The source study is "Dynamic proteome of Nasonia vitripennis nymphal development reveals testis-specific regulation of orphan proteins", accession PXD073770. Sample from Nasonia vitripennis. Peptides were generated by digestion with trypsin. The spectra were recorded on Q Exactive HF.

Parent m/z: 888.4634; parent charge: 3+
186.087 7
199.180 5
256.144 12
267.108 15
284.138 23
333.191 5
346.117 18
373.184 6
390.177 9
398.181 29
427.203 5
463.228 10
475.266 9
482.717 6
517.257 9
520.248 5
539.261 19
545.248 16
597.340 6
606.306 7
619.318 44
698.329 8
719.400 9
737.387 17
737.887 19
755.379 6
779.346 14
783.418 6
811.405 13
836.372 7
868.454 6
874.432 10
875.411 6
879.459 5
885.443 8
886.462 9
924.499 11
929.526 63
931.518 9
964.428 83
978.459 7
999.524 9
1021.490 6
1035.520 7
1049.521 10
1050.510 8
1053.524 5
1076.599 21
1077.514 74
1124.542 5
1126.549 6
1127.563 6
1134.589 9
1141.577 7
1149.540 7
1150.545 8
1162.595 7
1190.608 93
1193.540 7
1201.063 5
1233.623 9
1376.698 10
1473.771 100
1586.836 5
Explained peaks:
333.191  y2 +WK
475.266  y4 +AA
606.306  y5 +M
929.526  y8 +PIL
1076.599  y9 +F
1376.698  y11 +WN
1473.771  y12 +P
737.387  y12++
1586.836  y13 +I
267.108  b2 +HE
463.228  b4 +PV
520.248  b5 +G
619.318  b6 +V
779.346  b7 +C(cam)
390.177  b7++
836.372  b8 +G
964.428  b9 +Q
482.717  b9++
1077.514  b10 +I
539.261  b10++
1190.608  b11 +I
1049.521  a10
1162.595  a11
186.087  internal-GQ
256.144  internal-PW-CO
284.138  internal-PW
346.117  internal-C(cam)GQ
398.181  internal-PWN
545.248  internal-PWNF
597.340  internal-PILMAA
737.887  y12++ 13C
Shortlist:
- HEPVGVC(cam)GQIIPWNFPILMAAWK	99%
Mods: carbamidomethylation on C7
Elemental formula: C126H187N31O29S2
Matched intensity: 76%
Bond coverage: 15 of 22
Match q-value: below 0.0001
Protein: Aldehyde dehydrogenase domain-containing protein (A0A7M7Q608)
Position in protein: 168-190
Observed mass: 2662.368 Da
Order taken from the database: H1-E2, P3-V4, W13-N14, P16-L18, W22-K23